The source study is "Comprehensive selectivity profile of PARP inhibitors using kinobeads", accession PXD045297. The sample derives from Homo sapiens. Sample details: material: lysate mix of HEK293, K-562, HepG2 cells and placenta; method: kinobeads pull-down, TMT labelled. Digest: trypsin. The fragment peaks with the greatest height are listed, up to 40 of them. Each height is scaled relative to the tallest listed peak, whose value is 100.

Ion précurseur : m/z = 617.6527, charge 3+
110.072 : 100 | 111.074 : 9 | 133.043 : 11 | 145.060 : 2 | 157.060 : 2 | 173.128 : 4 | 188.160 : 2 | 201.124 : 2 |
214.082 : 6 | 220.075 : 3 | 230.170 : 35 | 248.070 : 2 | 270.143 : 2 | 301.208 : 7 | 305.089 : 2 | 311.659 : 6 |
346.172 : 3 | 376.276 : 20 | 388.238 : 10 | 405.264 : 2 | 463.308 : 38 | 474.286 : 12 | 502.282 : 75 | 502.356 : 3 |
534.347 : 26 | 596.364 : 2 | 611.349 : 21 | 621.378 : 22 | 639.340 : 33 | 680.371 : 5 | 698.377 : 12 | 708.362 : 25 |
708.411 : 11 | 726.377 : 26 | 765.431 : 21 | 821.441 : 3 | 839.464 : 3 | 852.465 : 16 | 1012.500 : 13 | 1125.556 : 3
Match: (+229.16)-ASNHSLC(+57.02)SGSSASK(+229.16) (0.99)
Mods: a TMT 6/10/11-plex tag on the N-terminus, carbamidomethylation on C7 and a TMT 6/10/11-plex tag on K14
Chemical formula: C69[13C]8H129N21[15N]2O27S
Mass error: +0.3 ppm
Share of listed intensity explained: 95%
Protein: Serine/threonine-protein kinase/endoribonuclease IRE1 (ERN1, O75460)
Residues: 532-545
Precursor neutral mass: 1849.936 Da
Order not shown by the fragments: none
Explained peaks:
mz,ion
110.07,Imm-H
502.28,b3+
463.31,y2+
230.17,intact tag
639.34,b4+
726.38,b5+
534.35,y3+
708.36,b5-H2O+
621.38,y4+
611.35,a4+
765.43,y6+
376.28,y1+
852.47,y7+
1012.50,y8+
698.38,a5+
474.29,a3+
708.41,y5+
133.04,Imm-C(cam)
388.24,b2+
111.07,Imm-H isotope
301.21,b1+
311.66,b4-NH3++
173.13,SL-CO internal
839.46,b6+
220.08,C(+57.02)S-CO internal
821.44,b6-H2O+
145.06,SG internal
201.12,SL internal
305.09,C(+57.02)SG internal
248.07,C(+57.02)S internal